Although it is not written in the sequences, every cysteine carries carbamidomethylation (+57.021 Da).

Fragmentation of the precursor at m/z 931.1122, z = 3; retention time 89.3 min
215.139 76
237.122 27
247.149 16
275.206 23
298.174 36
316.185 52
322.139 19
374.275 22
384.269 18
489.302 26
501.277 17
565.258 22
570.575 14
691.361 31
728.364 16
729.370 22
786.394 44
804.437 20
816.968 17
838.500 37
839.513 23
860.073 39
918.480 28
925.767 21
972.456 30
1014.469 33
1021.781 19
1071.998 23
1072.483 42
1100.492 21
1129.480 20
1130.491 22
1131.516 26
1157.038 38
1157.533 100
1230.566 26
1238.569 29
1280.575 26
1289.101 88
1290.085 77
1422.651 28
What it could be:
  TITYGLDQDAVGISSSDQNLSDDVKK and a sodium ion in place of a proton (+21.982 Da), position not fixed by the fragments (90%)
Taxon: Bacillus atrophaeus | Precursor neutral mass: 2790.315 Da
Ions assigned: 215.139 is b2, 275.206 is y2, 298.174 is b3-18, 316.185 is b3, 322.139 is internal TYG, 374.275 is y3, 489.302 is y4, 691.361 is y6, 804.437 is y7, 918.480 is y8, 1014.469 is y19^2, 1071.998 is y20^2, 1072.483 is a10, 1100.492 is b10, 1157.038 is y22^2, 1157.533 is y22^2+i, 1238.569 is y23^2, 1280.575 is y24-17^2, 1289.101 is y24^2, 1422.651 is y13

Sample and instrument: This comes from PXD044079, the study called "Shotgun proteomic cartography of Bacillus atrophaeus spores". Organism: Bacillus atrophaeus ATCC 9372. Sample details: strain: ATCC 9372; material: spores; extract: SDS-PAGE single band, trypsin digest. Digestion of the proteins employed trypsin. Acquisition was done on Q Exactive HF.